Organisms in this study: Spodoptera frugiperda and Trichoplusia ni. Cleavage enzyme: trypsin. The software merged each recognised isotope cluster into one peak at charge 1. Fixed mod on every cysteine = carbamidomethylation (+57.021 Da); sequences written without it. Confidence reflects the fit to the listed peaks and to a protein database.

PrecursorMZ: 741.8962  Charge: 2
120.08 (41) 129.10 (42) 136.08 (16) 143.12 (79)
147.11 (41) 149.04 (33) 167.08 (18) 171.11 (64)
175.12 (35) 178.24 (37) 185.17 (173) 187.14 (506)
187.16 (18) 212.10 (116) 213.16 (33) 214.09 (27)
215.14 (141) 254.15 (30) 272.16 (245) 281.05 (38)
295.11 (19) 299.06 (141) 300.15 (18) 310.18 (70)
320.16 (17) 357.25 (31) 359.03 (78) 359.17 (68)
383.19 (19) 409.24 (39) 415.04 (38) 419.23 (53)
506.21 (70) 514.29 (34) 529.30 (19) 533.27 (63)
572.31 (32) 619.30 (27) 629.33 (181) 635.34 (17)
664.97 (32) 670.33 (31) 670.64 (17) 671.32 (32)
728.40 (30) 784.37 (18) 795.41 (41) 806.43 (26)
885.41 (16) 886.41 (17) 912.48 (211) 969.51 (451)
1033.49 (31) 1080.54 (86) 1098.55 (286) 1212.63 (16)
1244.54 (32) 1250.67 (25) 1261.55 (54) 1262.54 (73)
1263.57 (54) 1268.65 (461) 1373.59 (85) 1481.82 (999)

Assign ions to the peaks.
  187.14 a(2)+
  1268.65 y(12)+
  969.51 y(9)+
  1098.55 y(10)+
  272.16 b(3)+
  912.48 y(8)+
  629.33 y(5)+
  215.14 b(2)+
  1080.54 y(10)-H2O+
  143.12 int. IG-CO
  310.18 y(2)+
  171.11 int. IG
  129.10 y(1)-H2O+
  147.11 y(1)+
  409.24 y(3)+
  514.29 b(5)+
  572.31 y(4)+
  254.15 b(3)-H2O+
  728.40 y(6)+
  300.15 int. GLE
  320.16 int. VGY
  136.08 Y immonium

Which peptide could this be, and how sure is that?
* TIGLEGPSVGYVYK (0.99)

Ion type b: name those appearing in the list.
b2, b3 and b5.

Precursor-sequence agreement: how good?
The m/z calculates to 741.8956, so the error is +0.8 ppm.

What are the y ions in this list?
y1, y2, y3, y4, y5, y6, y8, y9, y10 and y12.